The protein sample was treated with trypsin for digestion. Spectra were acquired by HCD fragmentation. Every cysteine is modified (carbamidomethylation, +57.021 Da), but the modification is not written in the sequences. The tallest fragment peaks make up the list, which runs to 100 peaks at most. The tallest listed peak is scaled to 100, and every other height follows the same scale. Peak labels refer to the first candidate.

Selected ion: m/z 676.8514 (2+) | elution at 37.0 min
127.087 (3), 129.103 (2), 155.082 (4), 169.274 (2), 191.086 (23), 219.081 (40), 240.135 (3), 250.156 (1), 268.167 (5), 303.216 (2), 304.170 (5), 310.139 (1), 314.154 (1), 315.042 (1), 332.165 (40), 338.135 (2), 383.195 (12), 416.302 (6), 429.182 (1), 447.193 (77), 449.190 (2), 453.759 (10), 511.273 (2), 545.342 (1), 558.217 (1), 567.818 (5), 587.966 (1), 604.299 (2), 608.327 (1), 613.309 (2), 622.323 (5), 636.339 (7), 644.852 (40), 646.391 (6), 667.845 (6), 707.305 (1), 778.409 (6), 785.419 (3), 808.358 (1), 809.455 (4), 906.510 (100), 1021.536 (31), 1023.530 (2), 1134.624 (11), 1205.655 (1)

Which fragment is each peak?
303.22 y2; 416.30 y3; 545.34 y4; 646.39 y5; 809.46 y6; 906.51 y7; 453.76 y7++; 1021.54 y8; 511.27 y8++; 1134.62 y9; 567.82 y9++; 1205.66 y10; 219.08 b2; 332.17 b3; 447.19 b4; 707.31 b6; 808.36 b7; 129.10 y1-H2O; 155.08 b2-CH4SO; 268.17 b3-CH4SO; 314.15 b3-H2O; 383.20 b4-CH4SO; 429.18 b4-H2O; 191.09 a2; 304.17 a3; 644.85 precursor-CH4SO++; 667.85 precursor-H2O++; 604.30 PYTEL internal

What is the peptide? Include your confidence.
* M[Oxidation]ALDPYTELRK - 0.99

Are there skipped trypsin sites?
1; cleavage was missed after R10.